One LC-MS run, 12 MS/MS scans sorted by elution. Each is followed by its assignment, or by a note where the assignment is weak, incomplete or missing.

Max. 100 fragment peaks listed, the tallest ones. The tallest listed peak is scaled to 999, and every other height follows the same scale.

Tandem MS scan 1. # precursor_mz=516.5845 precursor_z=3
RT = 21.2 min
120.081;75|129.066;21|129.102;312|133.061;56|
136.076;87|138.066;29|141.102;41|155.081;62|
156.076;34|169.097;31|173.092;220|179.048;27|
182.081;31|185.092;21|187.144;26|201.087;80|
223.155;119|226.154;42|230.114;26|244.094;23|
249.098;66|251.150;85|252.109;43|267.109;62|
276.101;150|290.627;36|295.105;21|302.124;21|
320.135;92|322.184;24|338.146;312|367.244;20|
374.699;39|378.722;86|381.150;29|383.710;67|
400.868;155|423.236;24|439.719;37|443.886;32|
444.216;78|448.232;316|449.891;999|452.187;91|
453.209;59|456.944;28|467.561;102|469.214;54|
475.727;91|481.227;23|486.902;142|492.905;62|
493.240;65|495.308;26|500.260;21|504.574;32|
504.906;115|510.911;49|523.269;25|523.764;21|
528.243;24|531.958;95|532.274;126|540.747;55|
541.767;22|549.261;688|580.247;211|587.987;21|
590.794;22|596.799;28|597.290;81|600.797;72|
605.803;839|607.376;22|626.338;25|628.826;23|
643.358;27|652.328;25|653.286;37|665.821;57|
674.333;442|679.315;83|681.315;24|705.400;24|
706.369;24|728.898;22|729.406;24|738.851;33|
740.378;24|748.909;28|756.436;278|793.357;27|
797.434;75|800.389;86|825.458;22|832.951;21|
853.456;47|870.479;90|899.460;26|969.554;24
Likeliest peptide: AEHISDEC[Carbamidomethyl]KRRF, probability 98%
Formula: C64H102N22O21S
Error: +0.4 ppm
Matched intensity: 52%
From protein: Large ribosomal subunit protein uL3 (RPL3, P39023)
Protein positions: 107-118
Taxon: Homo sapiens
Observed mass: 1546.732 Da
Ions assigned:
imm F: 120.08
a2: 173.09
b2: 201.09
b3-H2O: 320.14
y2: 322.18
b3: 338.15
y5++: 383.71
y6-NH3++: 439.72
y6++: 448.23
y10+++: 449.89
int. HISD: 453.21
y11+++: 492.91
y11+++ iso1: 493.24
prec-NH3+++: 510.91
y8-NH3++: 540.75
y8++: 549.26
y9-H2O++: 596.80
y9-NH3++: 597.29
y9++: 605.80
b6: 653.29
y10-NH3++: 665.82
y10++: 674.33
y11++: 738.85
Apparently also in the isolation window: HNEAQVNPERKNL, 3+, precursor 516.93. Ions: b2 252.11, b3 381.15, b4 452.19, b5 580.25, b6 679.32, y6 756.44, b7 793.36, y7 870.48

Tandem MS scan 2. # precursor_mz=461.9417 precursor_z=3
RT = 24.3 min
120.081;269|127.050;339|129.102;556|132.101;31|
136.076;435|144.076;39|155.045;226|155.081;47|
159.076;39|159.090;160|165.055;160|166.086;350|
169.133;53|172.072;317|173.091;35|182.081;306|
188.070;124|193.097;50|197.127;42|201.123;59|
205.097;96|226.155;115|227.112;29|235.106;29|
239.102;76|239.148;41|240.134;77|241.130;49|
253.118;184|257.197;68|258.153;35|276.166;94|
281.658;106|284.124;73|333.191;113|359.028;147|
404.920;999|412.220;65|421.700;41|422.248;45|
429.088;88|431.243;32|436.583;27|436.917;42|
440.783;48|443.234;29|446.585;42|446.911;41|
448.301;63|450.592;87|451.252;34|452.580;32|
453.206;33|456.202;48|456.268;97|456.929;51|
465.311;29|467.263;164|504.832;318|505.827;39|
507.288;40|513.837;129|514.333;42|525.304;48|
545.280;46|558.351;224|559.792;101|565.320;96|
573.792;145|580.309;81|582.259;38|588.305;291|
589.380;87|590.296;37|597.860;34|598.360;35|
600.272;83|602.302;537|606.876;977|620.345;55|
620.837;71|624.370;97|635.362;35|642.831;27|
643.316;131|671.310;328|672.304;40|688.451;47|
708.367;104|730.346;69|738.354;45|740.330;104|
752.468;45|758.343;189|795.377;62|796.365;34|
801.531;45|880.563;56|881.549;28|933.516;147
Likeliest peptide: GNPGEKLVKKKW, probability 99%
Formula: C64H106N18O16
Error: -0.1 ppm
Matched intensity: 31%
From protein: Probable ATP-dependent RNA helicase DDX5 (DDX5, P17844)
Protein positions: 35-46
Taxon: Homo sapiens
Observed mass: 1382.803 Da
Ions assigned:
a2: 144.08
b2-NH3: 155.05
imm W: 159.09
b2: 172.07
y1: 205.10
a3: 241.13
int. PGE: 284.12
y2: 333.19
y10+++: 404.92
int. PGEK: 412.22
prec-NH3+++: 456.27
int. PGEKL: 525.30
y9++: 558.35
y4: 589.38
y10-NH3++: 598.36
y10++: 606.88
int. PGEKLV: 624.37
y5: 688.45
y6: 801.53

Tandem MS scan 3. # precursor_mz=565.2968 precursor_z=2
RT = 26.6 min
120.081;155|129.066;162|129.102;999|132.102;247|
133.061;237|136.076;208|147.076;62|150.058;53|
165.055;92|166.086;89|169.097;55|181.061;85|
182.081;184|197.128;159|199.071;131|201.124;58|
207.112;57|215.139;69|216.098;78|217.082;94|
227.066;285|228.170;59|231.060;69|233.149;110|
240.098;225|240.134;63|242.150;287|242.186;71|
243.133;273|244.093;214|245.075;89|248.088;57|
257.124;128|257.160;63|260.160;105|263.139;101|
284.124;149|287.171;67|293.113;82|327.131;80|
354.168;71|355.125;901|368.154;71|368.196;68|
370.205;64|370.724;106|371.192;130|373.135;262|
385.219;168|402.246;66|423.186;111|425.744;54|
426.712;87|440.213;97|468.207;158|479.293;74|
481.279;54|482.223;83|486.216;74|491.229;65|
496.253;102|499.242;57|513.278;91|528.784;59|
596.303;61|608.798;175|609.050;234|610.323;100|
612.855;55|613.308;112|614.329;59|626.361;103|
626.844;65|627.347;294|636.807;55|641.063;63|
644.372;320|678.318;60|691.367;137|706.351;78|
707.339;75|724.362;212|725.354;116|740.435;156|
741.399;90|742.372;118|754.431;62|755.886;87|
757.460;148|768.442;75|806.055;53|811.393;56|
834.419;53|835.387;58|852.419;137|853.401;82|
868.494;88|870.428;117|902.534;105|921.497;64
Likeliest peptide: EDQLKQQQL, probability 95%
Formula: C47H80N14O18
Error: +1.4 ppm
Matched intensity: 39%
Observed mass: 1128.579 Da
Ions assigned:
y1: 132.10
a2: 217.08
b2-H2O: 227.07
y2-H2O: 242.15
y2-NH3: 243.13
b2: 245.08
y2: 260.16
b3-H2O: 355.13
y3-NH3: 371.19
b3: 373.14
int. KQQ: 385.22
b7-H2O++: 426.71
b4-H2O: 468.21
b4: 486.22
int. KQQQ: 513.28
b5-H2O: 596.30
y5-NH3: 627.35
y5: 644.37
b6-H2O: 724.36
y6-NH3: 740.44
b6: 742.37
y6: 757.46
b7-H2O: 852.42
b7-NH3: 853.40
y7-NH3: 868.49
b7: 870.43

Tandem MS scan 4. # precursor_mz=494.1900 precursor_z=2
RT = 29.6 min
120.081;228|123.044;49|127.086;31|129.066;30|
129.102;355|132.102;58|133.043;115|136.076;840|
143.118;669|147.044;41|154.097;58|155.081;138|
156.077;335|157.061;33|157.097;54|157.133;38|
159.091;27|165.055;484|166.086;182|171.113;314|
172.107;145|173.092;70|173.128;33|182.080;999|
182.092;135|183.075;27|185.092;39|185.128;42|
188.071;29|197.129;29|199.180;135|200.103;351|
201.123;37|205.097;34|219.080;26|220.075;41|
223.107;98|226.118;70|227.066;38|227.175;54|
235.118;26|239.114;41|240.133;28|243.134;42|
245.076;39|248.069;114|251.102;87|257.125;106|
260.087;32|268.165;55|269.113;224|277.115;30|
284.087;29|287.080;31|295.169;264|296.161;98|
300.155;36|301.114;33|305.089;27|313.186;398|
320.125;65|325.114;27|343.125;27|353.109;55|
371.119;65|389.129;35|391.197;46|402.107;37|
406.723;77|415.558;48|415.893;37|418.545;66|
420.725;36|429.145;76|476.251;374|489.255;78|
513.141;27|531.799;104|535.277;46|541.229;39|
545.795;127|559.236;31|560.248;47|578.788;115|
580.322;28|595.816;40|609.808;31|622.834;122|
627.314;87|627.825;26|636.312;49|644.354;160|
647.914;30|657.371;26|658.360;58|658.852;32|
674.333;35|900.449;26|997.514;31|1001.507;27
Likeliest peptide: GLEDGSC[Carbamidomethyl]SY, probability 80%
Observed mass: 986.365 Da
Ions assigned:
imm C(cam): 133.04
imm Y: 136.08
a2: 143.12
b2: 171.11
y1: 182.08
y2-H2O: 251.10
int. DGS: 260.09
y2: 269.11
int. GSC[Carbamidomethyl]-H2O: 287.08
b3: 300.16
int. GSC[Carbamidomethyl]: 305.09
int. EDGS: 389.13
y3: 429.15
b6-H2O: 541.23
b6: 559.24

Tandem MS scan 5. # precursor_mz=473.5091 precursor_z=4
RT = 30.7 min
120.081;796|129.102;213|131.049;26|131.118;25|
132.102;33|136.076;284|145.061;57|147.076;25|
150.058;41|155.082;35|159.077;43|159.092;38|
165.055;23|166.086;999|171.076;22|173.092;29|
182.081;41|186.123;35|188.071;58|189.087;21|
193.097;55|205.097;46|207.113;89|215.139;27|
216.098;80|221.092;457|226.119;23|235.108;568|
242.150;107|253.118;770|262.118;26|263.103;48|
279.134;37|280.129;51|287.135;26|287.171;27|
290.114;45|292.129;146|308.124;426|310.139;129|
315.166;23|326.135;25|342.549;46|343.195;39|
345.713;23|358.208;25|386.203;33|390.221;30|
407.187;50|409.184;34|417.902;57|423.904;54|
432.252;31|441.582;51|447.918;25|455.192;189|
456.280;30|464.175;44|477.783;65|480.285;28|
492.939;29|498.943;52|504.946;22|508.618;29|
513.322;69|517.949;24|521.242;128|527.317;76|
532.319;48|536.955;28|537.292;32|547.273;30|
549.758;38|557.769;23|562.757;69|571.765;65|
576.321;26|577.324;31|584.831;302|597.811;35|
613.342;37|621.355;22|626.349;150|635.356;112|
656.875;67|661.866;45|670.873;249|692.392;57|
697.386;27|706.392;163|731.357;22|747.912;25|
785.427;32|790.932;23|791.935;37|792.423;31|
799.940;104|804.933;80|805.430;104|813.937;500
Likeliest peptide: RLQKRGTGGVDTAATGGVF, probability 95%
Formula: C80H135N27O26
Error: +0.1 ppm
Matched intensity: 40%
From protein: Creatine kinase U-type, mitochondrial (CKMT1A, P12532)
Protein positions: 349-367
Taxon: Homo sapiens
Observed mass: 1890.007 Da
Ions assigned:
imm F: 120.08
y1: 166.09
int. GTG: 216.10
int. ATGG: 287.14
int. TGGV: 315.17
b11+++: 390.22
b12+++: 423.90
b9++: 477.78
b15+++: 504.95
b10++: 527.32
b11-NH3++: 576.32
b11++: 584.83
b12-H2O++: 626.35
b12++: 635.36
b13-H2O++: 661.87
b13++: 670.87
b14-H2O++: 697.39
b14++: 706.39
b15-H2O++: 747.91
b16++: 785.43
b17-H2O++: 804.93
b17-NH3++: 805.43
b17++: 813.94

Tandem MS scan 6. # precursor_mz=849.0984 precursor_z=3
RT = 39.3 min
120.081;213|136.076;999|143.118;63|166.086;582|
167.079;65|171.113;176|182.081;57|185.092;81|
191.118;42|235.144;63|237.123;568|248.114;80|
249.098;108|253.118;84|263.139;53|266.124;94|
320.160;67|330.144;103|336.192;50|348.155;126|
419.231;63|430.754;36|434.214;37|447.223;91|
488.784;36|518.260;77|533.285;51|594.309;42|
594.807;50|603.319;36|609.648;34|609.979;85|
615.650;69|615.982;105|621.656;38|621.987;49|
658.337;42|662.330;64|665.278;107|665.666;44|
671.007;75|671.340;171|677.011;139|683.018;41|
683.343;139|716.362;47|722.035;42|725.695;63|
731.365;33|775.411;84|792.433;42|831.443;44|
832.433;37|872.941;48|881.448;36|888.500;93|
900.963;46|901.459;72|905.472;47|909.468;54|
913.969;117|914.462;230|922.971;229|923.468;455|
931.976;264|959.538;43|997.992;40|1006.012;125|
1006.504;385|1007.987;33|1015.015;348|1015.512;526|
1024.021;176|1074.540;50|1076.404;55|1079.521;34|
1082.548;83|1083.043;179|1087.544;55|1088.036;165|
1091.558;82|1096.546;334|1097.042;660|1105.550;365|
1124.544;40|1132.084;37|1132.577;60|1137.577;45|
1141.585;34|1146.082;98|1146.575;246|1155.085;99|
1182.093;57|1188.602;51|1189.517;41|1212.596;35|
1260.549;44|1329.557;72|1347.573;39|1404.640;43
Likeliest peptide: QHGKVEIIANDQGNRTTPSYVAF, probability 99%
Formula: C111H173N33O36
Error: +0.5 ppm
Matched intensity: 69%
Observed mass: 2544.273 Da
Ions assigned:
imm F: 120.08
imm Y: 136.08
int. VA-CO: 143.12
y1: 166.09
int. VA: 171.11
int. PS: 185.09
int. YV-CO: 235.14
y2: 237.12
b2-H2O: 248.11
b2-NH3: 249.10
int. YV: 263.14
b2: 266.12
int. PSY-H2O: 330.14
y3: 336.19
int. PSY: 348.16
b4-NH3: 434.21
int. PSYV: 447.22
b9++: 488.78
int. PSYVA: 518.26
b5-NH3: 533.29
b11-H2O++: 594.31
b11-NH3++: 594.81
b11++: 603.32
b12-H2O++: 658.34
b6-NH3: 662.33
y6: 683.34
b7-NH3: 775.41
b7: 792.43
b16-NH3++: 872.94
b16++: 881.45
b8-NH3: 888.50
b17-H2O++: 922.97
b17-NH3++: 923.47
b17++: 931.98
b9-NH3: 959.54
b19-H2O++: 1015.02
b19-NH3++: 1015.51
b19++: 1024.02
b20-H2O++: 1096.55
b20-NH3++: 1097.04
b20++: 1105.55
y21-NH3++: 1132.08
y21-NH3++ iso1: 1132.58
y10-H2O: 1137.58
b21-H2O++: 1146.08
b21-NH3++: 1146.58
b21++: 1155.09
b22-NH3++: 1182.09
b11-NH3: 1188.60
y11: 1212.60

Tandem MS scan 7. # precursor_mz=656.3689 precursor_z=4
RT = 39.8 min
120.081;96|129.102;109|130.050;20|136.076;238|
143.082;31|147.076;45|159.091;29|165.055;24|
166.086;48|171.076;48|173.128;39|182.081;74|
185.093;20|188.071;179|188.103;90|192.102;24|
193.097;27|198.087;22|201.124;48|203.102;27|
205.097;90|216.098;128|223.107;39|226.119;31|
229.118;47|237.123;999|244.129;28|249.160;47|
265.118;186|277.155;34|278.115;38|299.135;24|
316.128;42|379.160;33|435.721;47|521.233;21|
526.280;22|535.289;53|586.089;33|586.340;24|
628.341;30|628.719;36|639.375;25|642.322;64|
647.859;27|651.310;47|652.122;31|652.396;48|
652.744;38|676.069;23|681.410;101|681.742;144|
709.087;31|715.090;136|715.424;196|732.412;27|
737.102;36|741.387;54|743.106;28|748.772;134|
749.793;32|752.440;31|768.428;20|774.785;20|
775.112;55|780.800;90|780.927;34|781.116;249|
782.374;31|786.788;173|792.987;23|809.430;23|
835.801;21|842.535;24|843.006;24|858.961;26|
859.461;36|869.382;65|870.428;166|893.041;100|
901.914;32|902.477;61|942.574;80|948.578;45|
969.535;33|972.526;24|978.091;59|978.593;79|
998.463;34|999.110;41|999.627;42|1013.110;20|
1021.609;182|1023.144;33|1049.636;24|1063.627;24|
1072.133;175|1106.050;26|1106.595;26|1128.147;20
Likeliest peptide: TYNTTSAVTVKSAIRRLKELKDQ, probability 90%
Formula: C113H196N34O37
Error: -1.4 ppm
Matched intensity: 54%
From protein: Large ribosomal subunit protein eL43 (RPL37A, P61513)
Protein positions: 70-92
Taxon: Homo sapiens
Observed mass: 2621.446 Da
Ions assigned:
y1-NH3: 130.05
imm Y: 136.08
y1: 147.08
int. VT-CO: 173.13
int. TT-H2O: 185.09
int. NT-CO: 188.10
int. NT-H2O: 198.09
int. VT: 201.12
int. TT: 203.10
int. NT: 216.10
a2: 237.12
int. KD: 244.13
b2: 265.12
int. YN: 278.12
b3: 379.16
y16+++: 628.72
y17+++: 652.40
y18+++: 681.41
y18+++ iso1: 681.74
y19+++: 715.09
y19+++ iso1: 715.42
y20+++: 748.77
y21+++: 786.79
y13++: 792.99
y15++: 893.04
y16++: 942.57
y17++: 978.09
y17++ iso1: 978.59
y18++: 1021.61
y19-NH3++: 1063.63
y19++: 1072.13

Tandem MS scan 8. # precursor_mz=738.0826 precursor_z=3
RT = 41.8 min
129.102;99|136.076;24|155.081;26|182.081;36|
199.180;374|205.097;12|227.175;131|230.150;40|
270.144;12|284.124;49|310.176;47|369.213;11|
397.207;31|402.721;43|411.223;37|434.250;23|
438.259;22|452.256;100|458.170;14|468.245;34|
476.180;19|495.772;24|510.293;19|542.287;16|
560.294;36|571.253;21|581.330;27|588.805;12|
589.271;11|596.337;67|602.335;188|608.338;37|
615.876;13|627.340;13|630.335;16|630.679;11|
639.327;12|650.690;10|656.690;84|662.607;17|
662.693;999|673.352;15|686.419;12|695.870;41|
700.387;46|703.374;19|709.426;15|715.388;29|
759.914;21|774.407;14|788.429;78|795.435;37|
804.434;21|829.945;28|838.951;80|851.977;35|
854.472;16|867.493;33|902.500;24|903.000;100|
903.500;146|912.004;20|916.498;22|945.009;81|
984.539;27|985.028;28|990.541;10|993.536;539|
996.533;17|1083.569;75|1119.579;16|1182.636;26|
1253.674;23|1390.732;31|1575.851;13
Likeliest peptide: LLPGELAKHAVSEGTKAVTKY, probability 99%
Formula: C100H166N26O30
Error: -0.2 ppm
Matched intensity: 66%
Observed mass: 2211.226 Da
Ions assigned:
imm Y: 136.08
y1: 182.08
a2: 199.18
b2: 227.18
int. PGE: 284.12
y2: 310.18
int. LPGE: 397.21
y3: 411.22
y8++: 434.25
int. PGELA: 468.25
b5: 510.29
y10++: 542.29
y5: 581.33
int. PGELAK: 596.34
y12++: 627.34
y19+++: 662.69
y13++: 695.87
y20+++: 700.39
y6: 709.43
y14++: 759.91
y15++: 795.44
b17++: 851.98
y8: 867.49
y17++: 916.50
y18++: 945.01
y19-H2O++: 984.54
y19-NH3++: 985.03
y19++: 993.54
y9: 996.53
y10: 1083.57
y11: 1182.64
y12: 1253.67
y13: 1390.73

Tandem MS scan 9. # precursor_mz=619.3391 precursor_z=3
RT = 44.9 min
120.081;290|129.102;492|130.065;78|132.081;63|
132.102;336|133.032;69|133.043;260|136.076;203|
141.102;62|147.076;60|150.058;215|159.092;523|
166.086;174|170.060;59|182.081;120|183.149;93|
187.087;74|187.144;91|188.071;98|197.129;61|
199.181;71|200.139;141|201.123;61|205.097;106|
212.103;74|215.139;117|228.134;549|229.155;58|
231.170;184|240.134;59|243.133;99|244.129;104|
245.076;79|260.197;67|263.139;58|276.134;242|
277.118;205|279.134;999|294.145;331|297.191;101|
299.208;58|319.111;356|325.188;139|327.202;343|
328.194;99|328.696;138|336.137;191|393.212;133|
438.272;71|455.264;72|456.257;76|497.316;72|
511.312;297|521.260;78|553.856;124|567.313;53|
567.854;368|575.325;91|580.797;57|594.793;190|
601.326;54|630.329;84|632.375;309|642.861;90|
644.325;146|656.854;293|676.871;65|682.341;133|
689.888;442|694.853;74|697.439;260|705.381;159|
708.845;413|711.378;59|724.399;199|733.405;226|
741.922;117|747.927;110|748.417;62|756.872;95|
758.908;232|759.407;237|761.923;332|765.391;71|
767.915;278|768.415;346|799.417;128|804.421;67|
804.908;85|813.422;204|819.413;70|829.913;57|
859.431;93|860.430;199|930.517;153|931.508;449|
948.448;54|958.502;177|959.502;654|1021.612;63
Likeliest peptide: ARVEKIPGGIIEDSC[Carbamidomethyl]VL, probability 99%
Formula: C80H138N22O26S
Error: +4.4 ppm
Matched intensity: 20%
From protein: T-complex protein 1 subunit gamma (CCT3, P49368)
Protein positions: 199-215
Taxon: Homo sapiens
Observed mass: 1854.995 Da
Ions assigned:
y1: 132.10
imm C(cam): 133.04
y2: 231.17
b4: 456.26
b10++: 511.31
b11++: 567.85
b12++: 632.38
b13++: 689.89
b6: 697.44
b14-H2O++: 724.40
b14++: 733.41
y14++: 765.39
b15-H2O++: 804.42
b15-NH3++: 804.91
b15++: 813.42
b10: 1021.61

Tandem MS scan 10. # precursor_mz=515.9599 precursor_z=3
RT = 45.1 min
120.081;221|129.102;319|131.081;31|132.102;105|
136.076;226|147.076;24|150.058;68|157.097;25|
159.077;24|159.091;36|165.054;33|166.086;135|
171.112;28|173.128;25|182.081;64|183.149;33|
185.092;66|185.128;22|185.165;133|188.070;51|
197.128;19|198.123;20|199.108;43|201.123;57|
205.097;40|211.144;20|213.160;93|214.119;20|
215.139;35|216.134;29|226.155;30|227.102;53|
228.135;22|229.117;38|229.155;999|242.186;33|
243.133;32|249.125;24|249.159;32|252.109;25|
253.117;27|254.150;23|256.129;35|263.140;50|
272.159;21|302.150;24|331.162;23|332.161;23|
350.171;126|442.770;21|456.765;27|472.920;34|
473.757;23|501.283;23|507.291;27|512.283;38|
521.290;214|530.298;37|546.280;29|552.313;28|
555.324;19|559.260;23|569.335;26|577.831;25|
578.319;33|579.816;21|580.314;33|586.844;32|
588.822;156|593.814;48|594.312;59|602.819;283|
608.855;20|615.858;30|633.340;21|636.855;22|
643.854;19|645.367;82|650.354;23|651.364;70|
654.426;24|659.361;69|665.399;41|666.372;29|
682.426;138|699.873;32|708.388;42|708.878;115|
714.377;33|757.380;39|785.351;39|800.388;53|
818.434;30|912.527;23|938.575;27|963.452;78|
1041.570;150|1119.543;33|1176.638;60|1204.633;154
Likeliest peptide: LKTNREGLEYIPL, probability 95%
Formula: C70H116N18O21
Error: +1.1 ppm
Matched intensity: 39%
From protein: Delta(24)-sterol reductase (DHCR24, Q15392)
Protein positions: 312-324
Taxon: Homo sapiens
Observed mass: 1544.858 Da
Ions assigned:
y1: 132.10
imm Y: 136.08
y2-H2O: 211.14
y2: 229.16
b2: 242.19
b8++: 456.77
b9-H2O++: 512.28
b9++: 521.29
b10-H2O++: 593.81
b10-NH3++: 594.31
b10++: 602.82
b11-H2O++: 650.35
b11++: 659.36
b8: 912.53
b9: 1041.57
a10: 1176.64
b10: 1204.63

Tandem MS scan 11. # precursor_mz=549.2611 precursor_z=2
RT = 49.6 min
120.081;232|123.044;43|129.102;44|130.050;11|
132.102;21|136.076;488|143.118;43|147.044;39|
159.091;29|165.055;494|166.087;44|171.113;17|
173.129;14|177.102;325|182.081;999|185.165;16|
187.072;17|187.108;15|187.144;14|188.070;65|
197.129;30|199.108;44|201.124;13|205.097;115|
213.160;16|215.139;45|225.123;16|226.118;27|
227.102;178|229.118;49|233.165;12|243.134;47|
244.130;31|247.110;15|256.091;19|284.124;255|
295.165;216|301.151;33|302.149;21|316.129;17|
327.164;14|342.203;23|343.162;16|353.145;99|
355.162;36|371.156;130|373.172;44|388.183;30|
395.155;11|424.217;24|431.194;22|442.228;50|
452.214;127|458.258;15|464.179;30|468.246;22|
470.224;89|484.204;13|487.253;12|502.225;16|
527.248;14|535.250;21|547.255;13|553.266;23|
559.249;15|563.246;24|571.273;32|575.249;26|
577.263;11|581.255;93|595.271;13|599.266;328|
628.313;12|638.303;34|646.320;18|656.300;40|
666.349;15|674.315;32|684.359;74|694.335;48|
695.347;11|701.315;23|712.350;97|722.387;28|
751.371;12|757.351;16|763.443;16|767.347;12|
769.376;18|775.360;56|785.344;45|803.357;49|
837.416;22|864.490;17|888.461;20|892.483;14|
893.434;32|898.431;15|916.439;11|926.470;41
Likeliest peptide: GFPEGSVELY, probability 98%
Formula: C51H72N10O17
Error: -0.0 ppm
Matched intensity: 64%
From protein: Small ribosomal subunit protein uS3 (RPS3, P23396)
Protein positions: 78-87
Taxon: Homo sapiens
Observed mass: 1096.508 Da
Ions assigned:
imm F: 120.08
imm Y: 136.08
a2: 177.10
y1: 182.08
int. EG: 187.07
int. SV: 187.11
int. PE-CO: 199.11
int. VE-CO: 201.12
b2: 205.10
int. EL-CO: 215.14
int. EL-H2O: 225.12
int. GSV-H2O: 226.12
int. PE: 227.10
int. VE: 229.12
int. EL: 243.13
int. GSV: 244.13
int. PEG: 284.12
y2: 295.17
b3: 302.15
int. VEL: 342.20
int. PEGS: 371.16
int. EGSV: 373.17
b4: 431.19
int. PEGSV: 470.22
a6: 547.26
b6: 575.25
int. PEGSVE: 599.27
a7: 646.32
b7-H2O: 656.30
b7: 674.32
a8: 775.36
b8-H2O: 785.34
b8: 803.36
y8: 893.43
b9-H2O: 898.43
b9: 916.44

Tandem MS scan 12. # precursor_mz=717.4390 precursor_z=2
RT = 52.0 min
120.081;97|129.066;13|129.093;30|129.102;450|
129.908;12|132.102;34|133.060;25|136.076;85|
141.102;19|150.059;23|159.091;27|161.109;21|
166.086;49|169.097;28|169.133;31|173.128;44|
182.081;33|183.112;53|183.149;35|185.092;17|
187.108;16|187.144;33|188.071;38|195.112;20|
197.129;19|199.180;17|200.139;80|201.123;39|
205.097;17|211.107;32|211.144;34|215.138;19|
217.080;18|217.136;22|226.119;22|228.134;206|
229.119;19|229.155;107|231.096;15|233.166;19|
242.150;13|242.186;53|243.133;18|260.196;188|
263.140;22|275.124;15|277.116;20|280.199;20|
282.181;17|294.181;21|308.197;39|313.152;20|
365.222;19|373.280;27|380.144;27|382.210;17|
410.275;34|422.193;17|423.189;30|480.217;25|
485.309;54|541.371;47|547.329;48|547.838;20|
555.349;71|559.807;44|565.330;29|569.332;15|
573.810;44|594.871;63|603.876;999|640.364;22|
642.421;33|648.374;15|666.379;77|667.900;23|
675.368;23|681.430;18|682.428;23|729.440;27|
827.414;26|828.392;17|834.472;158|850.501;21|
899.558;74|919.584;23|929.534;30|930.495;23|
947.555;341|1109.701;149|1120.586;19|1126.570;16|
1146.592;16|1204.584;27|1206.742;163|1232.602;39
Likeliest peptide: INPPIGTVTPALKL, probability 99%
Formula: C67H116N16O18
Error: -1.3 ppm
Matched intensity: 48%
From protein: Polymerase delta-interacting protein 3 (POLDIP3, Q9BY77)
Protein positions: 132-145
Taxon: Homo sapiens
Observed mass: 1432.863 Da
Ions assigned:
y1: 132.10
int. PA-CO: 141.10
int. PA: 169.10
int. TV-CO: 173.13
int. TV-H2O: 183.11
int. PI-CO: 183.15
int. PP: 195.11
a2: 200.14
int. TV: 201.12
b2-NH3: 211.11
int. PI: 211.14
b2: 228.13
y2-H2O: 242.19
y2: 260.20
int. PAL: 282.18
int. PPI: 308.20
y3: 373.28
int. PALK: 410.28
y5: 541.37
y11++: 555.35
int. PIGTVT: 569.33
y12-H2O++: 594.87
y12++: 603.88
y6: 642.42
y9: 899.56
y11: 1109.70
y12: 1206.74

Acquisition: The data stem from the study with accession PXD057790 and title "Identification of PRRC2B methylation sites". The sample analysed here came from Homo sapiens. Recorded for this sample: strain: HEK 293T; extract: chymotrypsin digest. Digestion was done with chymotrypsin. Which instrument and fragmentation? Q Exactive and HCD.